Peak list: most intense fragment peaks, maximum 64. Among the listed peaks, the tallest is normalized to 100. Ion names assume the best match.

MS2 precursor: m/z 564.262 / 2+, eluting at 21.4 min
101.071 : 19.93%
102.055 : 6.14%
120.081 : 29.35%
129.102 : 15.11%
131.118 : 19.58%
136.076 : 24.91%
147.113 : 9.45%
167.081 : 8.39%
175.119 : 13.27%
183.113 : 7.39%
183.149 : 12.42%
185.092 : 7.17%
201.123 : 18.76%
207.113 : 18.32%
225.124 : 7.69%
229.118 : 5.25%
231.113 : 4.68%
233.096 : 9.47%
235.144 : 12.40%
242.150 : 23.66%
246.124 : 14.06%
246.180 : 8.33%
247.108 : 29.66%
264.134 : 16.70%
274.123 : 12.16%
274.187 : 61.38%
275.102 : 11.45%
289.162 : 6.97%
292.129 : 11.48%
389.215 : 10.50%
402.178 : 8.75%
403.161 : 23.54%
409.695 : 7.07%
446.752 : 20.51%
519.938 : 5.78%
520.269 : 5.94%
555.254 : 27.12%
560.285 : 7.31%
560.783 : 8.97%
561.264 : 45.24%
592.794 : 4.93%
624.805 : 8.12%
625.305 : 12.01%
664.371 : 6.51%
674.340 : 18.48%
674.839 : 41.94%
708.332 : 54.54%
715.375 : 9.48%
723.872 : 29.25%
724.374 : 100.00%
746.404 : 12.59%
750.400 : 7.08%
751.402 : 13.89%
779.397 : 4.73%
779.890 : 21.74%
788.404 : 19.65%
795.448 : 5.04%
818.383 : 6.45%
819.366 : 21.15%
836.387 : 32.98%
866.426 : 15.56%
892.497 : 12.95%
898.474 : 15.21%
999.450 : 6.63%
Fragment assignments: 101.07 (a1), 120.08 (imm. F), 136.08 (imm. Y), 175.12 (y1), 264.13 (a2), 274.19 (y2), 275.10 (b2-NH3), 292.13 (b2), 389.22 (y3), 402.18 (b3-H2O), 403.16 (b3-NH3), 409.70 (y7-H2O^2+), 555.25 (parent-H2O^2+), 561.26 (y5), 708.33 (y6), 818.38 (y7-H2O), 819.37 (y7-NH3), 836.39 (y7), 999.45 (y8)
Plausible peptides:
1. QYQFGDDVR 0.99
Mods: none
Chemical formula: C49H70N14O17
Intensity explained: 39%
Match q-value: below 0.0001
From protein: VWFA domain-containing protein (Celly_1140, F0RFM0)
Neutral mass: 1126.509 Da
Order taken from the database: G5-D6

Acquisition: The study's record names Cellulophaga lytica and Pseudosulfitobacter pseudonitzschiae. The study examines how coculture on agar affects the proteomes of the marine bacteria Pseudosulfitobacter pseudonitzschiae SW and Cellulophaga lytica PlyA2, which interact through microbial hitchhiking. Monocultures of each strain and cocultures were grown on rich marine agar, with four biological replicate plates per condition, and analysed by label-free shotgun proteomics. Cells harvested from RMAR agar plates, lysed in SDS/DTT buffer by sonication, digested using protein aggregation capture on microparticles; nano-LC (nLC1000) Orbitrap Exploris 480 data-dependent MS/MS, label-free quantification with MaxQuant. Sample details: material: cells from agar colonies; medium: RMAR agar (1.2% agar). Digestion: trypsin. Recorded with HCD fragmentation (instrument: Orbitrap Exploris 480).